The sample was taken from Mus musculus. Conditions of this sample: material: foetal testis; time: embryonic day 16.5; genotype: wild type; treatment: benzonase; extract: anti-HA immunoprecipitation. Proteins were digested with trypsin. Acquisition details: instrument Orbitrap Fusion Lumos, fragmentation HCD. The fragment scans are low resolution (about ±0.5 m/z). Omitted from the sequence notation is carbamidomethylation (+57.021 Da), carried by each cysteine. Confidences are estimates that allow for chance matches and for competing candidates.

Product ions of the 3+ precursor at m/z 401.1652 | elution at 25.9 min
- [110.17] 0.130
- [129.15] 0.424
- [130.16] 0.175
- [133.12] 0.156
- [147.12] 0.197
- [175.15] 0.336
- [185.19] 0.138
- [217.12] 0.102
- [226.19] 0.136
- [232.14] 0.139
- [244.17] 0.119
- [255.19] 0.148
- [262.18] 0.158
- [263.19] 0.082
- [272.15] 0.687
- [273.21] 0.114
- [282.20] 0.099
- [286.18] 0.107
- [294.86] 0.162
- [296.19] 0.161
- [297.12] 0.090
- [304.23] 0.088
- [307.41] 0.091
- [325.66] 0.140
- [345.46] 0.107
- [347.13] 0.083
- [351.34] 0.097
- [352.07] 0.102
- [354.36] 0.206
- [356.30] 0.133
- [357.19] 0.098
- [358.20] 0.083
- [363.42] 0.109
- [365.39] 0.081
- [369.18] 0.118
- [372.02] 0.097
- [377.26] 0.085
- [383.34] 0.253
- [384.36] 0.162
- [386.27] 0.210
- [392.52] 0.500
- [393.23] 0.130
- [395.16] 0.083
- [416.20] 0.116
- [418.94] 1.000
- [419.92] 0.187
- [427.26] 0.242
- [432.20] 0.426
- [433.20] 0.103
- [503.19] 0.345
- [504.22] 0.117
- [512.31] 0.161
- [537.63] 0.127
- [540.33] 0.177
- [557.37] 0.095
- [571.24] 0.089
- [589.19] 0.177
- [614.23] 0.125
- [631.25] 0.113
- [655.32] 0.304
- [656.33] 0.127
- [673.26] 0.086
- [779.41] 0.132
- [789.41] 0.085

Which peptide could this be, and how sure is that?
GSHCEQACPR, probability 99%

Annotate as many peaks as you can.
H immonium (110.17), y1 (175.15), y2 (272.15), b3 (282.20), b5^2+ (286.18), y3 (432.20), y3 isotope (433.20), y4 (503.19), y4 isotope (504.22), b5 (571.24), y5 (631.25)

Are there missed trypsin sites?
Zero missed sites.